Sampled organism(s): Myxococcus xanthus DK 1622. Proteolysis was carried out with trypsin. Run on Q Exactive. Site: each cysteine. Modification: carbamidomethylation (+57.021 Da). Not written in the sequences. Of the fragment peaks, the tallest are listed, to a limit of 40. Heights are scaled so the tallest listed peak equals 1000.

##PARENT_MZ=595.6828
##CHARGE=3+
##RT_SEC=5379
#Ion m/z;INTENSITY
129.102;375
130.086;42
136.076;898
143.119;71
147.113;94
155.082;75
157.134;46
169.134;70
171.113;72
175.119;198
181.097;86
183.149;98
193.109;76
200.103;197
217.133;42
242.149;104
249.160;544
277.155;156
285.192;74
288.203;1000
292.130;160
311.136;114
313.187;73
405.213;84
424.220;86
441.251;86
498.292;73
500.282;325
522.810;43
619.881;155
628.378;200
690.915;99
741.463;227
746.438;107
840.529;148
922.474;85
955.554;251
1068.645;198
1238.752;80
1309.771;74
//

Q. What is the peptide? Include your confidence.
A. IYQAAGLLDVLKPDLR (99%)

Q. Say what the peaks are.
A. y1 175.119; y2 288.203; y4 500.282; y5 628.378; y6 741.463; y7 840.529; y8 955.554; y9 1068.645; y11 1238.752; y11++ 619.881; y13++ 690.915; b2 277.155; b3 405.213; a2 249.160; GL-CO internal 143.119; GL internal 171.113; QA internal 200.103; AGL internal 242.149; YQ internal 292.130; AAGL internal 313.187; imm. Y 136.076

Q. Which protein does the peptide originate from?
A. FAD-binding monooxygenase, PheA/TfdB family (MXAN_1594, Q1DBX7), residues 58 to 73.

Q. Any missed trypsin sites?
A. There are none.

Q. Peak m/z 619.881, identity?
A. It is y11++ at m/z 619.881: the last 11 residues (GLLDVLKPDLR), charge 2+.

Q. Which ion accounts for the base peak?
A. m/z 288.203 is due to y2, that is, the last 2 residues (LR), charge 1+.